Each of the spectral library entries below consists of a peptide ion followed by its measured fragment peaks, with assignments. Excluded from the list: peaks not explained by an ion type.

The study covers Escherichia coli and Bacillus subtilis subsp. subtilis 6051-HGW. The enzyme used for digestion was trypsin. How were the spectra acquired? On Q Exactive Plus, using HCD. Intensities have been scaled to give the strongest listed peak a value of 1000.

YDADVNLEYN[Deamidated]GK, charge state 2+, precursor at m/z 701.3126
1. m/z 129.102 (I=197) [y1-H2O]
2. m/z 130.086 (I=105) [y1-NH3]
3. m/z 136.076 (I=1000) [immonium Y]
4. m/z 147.113 (I=259) [y1]
5. m/z 251.102 (I=318) [a2]
6. m/z 279.098 (I=592) [b2]
7. m/z 302.100 (I=56) [int. DAD]
8. m/z 319.161 (I=121) [y3]
9. m/z 350.138 (I=66) [b3]
10. m/z 447.148 (I=73) [b4-H2O]
11. m/z 465.163 (I=173) [b4]
12. m/z 482.225 (I=99) [y4]
13. m/z 611.268 (I=201) [y5]
14. m/z 838.388 (I=296) [y7]
15. m/z 937.455 (I=112) [y8]
16. m/z 1052.485 (I=98) [y9]
17. m/z 1123.518 (I=117) [y10]
Reliability: 0.95